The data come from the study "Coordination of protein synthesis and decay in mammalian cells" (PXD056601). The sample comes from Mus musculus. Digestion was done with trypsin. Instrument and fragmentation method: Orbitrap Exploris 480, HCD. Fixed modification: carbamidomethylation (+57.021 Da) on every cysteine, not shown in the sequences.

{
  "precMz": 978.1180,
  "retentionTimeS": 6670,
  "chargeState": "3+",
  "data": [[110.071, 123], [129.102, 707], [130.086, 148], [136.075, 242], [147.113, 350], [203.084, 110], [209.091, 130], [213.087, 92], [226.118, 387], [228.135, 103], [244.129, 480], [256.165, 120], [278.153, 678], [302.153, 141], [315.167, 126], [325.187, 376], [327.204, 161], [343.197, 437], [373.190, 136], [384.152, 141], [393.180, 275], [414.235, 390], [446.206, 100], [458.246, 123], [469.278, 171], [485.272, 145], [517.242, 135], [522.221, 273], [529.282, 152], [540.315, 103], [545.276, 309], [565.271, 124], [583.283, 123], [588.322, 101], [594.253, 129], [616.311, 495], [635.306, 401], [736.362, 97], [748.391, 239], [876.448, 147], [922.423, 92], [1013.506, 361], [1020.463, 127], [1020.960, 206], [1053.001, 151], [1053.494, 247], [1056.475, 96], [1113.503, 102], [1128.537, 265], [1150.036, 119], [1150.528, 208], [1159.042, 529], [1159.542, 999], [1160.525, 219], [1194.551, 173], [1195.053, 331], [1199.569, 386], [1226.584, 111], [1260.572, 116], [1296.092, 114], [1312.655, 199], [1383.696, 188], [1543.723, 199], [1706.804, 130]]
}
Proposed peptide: DKVAMAPDGNGGLYCALADHQILEDMK
Assignment confidence: high
Precursor mass error: -8.3 ppm | Matched intensity: 80% | Bonds covered: 22 of 26 | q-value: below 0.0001 | Source protein: UDP-N-acetylhexosamine pyrophosphorylase-like protein 1 (Uap1l1, Q3TW96) | Organism: Mus musculus | Order not fixed by the main ion series: D1-K2, P7-D8, G9-G11
Assignments: {"y1": 147.113, "y2": 278.153, "y3": 393.180, "y4": 522.221, "y5": 635.306, "y6": 748.391, "y7": 876.448, "y8": 1013.506, "y9": 1128.537, "y10": 1199.569, "y11": 1312.655, "y12": 1383.696, "y13": 1543.723, "y19++": 1053.001, "y21++": 1159.042, "y22++": 1194.551, "b2": 244.129, "b3": 343.197, "b4": 414.235, "b5": 545.276, "b6": 616.311, "b11": 1056.475, "b12": 1113.503, "b13": 1226.584, "y1-H2O": 129.102, "y1-NH3": 130.086, "y21-H2O++": 1150.036, "y21-NH3++": 1150.528, "b2-H2O": 226.118, "b3-H2O": 325.187, "int(AM)": 203.084, "int(PD)": 213.087, "int(GGL)": 228.135, "int(ALA)": 256.165, "int(VAM)": 302.153, "int(VAMA)": 373.190, "int(PDGN)": 384.152, "imm H": 110.071, "imm Y": 136.075, "y19++ isotope": 1053.494, "y21++ isotope": 1159.542, "y22++ isotope": 1195.053}